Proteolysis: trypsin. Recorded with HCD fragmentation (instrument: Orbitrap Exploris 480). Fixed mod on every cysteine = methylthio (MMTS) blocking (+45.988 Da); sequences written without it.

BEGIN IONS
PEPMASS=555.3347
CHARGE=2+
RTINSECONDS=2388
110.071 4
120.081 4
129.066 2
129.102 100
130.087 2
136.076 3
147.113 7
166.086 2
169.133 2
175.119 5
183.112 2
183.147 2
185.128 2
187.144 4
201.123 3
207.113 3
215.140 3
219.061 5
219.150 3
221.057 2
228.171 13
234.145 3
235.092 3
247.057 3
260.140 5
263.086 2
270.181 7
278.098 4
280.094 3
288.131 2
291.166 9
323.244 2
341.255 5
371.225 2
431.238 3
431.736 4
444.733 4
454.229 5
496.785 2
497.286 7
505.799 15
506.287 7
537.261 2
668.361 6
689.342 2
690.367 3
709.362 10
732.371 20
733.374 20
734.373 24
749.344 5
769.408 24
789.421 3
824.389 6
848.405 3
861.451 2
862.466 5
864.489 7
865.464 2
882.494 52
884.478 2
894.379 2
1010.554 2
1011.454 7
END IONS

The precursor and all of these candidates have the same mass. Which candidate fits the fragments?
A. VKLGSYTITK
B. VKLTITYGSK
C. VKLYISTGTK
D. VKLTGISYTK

Candidate B. The number of matched b and y ions is 6 for A, 10 for B, 6 for C and 7 for D.

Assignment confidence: high, 99%
Peak assignments: 147.113: y1 | 234.145: y2 | 291.166: y3 | 454.229: y4 | 668.361: y6 | 769.408: y7 | 882.494: y8 | 505.799: y9++ | 228.171: b2 | 341.255: b3 | 129.102: y1-H2O | 130.087: y1-NH3 | 864.489: y8-H2O | 865.464: y8-NH3 | 497.286: y9-NH3++ | 323.244: b3-H2O | 136.076: imm(Y)